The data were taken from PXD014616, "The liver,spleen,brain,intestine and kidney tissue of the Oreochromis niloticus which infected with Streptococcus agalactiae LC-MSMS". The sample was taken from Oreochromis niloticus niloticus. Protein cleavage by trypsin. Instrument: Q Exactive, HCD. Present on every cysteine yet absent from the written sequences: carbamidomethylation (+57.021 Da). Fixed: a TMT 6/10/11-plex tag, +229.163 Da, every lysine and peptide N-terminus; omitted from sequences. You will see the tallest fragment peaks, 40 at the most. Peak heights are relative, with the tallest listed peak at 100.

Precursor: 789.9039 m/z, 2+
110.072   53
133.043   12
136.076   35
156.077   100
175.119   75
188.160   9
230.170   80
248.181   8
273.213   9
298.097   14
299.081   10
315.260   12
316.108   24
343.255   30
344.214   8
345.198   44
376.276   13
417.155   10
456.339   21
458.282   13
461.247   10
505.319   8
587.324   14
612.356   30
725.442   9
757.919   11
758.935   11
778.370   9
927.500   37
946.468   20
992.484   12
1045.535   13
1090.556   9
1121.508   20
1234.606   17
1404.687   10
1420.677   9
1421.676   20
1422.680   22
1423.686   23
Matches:
- DIEGSSQVLMDR, probability 0.99
Mods: only the fixed ones; Molecular formula: C62[13C]4H112N17[15N]O24S; Calculated monoisotopic mass: 1577.7922 Da; Error: +0.7 ppm; Explained intensity: 33%; Bonds covered: 6 of 11; Source protein: Diacylglycerol kinase (DGKA, I3KIV5); Taxon: Oreochromis niloticus; Order not shown by the fragments: G4-Q7, L9-D11
Ion assignments: 175.119 = y1 | 992.484 = y9 | 1234.606 = y11 | 345.198 = b1 | 458.282 = b2 | 587.324 = b3 | 946.468 = b7 | 1045.535 = b8 | 1404.687 = b11 | 230.170 = cleaved tag